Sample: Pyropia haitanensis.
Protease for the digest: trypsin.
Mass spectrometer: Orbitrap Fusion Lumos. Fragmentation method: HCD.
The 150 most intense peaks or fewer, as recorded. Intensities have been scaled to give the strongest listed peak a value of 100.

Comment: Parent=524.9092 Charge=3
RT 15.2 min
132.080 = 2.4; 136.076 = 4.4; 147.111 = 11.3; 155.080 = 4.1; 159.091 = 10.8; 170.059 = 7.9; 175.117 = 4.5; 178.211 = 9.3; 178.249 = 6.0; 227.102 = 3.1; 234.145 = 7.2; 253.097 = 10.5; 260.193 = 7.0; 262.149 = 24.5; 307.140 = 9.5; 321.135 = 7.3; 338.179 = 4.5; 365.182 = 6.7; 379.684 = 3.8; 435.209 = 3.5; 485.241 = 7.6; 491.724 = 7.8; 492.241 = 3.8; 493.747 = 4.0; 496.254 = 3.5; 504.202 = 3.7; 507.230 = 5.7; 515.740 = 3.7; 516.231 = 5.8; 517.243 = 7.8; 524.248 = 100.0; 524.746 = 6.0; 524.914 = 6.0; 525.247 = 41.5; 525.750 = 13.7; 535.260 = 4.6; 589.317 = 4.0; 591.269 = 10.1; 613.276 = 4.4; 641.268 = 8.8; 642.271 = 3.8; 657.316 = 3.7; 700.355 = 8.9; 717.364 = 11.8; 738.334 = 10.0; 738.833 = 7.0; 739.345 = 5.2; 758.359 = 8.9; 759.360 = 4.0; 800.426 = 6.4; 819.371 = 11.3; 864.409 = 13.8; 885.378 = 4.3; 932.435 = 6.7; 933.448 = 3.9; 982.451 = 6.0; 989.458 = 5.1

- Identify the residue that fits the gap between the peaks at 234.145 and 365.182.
  Spacing 131.037 -> methionine (M), residue mass 131.040.

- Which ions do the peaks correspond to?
  * 147.111 = y1 +K
* 234.145 = y2 +S
* 365.182 = y3 +M
* 819.371 = y7
* 932.435 = y8 +I
* 535.260 = y9 2+ +H
* 738.334 = y13 2+
* 155.080 = b2 +PG
* 504.202 = b5 +GEY
* 641.268 = b6 +H
* 321.135 = b6 2+
* 982.451 = b9 +INN
* 491.724 = b9 2+
* 613.276 = a6
* 136.076 = immonium Y
* 642.271 = b6 isotope
* 738.833 = y13 2+ isotope

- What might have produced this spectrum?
  PGGEYHINNPEMSK
Estimated confidence: high

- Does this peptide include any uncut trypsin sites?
  None were missed.